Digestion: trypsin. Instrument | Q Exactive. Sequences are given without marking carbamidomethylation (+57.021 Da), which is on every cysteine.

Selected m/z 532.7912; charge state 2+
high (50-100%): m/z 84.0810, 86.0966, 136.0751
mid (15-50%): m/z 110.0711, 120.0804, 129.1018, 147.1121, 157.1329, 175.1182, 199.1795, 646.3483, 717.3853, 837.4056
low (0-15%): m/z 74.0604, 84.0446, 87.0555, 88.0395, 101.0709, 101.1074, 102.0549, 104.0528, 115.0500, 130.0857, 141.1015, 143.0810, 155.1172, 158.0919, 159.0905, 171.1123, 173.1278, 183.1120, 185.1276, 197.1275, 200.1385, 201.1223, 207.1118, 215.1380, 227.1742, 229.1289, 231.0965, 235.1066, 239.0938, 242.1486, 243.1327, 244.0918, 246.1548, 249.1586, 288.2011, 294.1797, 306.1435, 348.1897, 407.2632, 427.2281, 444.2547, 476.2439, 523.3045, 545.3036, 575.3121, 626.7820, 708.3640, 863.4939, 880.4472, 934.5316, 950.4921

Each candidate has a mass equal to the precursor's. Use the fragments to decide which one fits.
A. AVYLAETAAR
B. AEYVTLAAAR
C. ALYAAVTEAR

C, namely ALYAAVTEAR. How many b and y ions does each candidate match? 3 for A, 2 for B and 9 for C.

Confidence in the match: confident, 99%
Assigned peaks:
  175.1182 y1
  246.1548 y2
  476.2439 y4
  575.3121 y5
  646.3483 y6
  717.3853 y7
  880.4472 y8
  185.1276 b2
  348.1897 b3
  158.0919 y1-NH3
  229.1289 y2-NH3
  157.1329 a2
  143.0810 AA internal
  171.1123 AV internal
  173.1278 VT-CO internal
  183.1120 VT-H2O internal
  201.1223 VT internal
  207.1118 YA-CO internal
  231.0965 TE internal
  235.1066 YA internal
  242.1486 AAV internal
  306.1435 YAA internal
  74.0604 immonium T
  84.0446 immonium E-H2O
  86.0966 immonium L/I
  102.0549 immonium E
  136.0751 immonium Y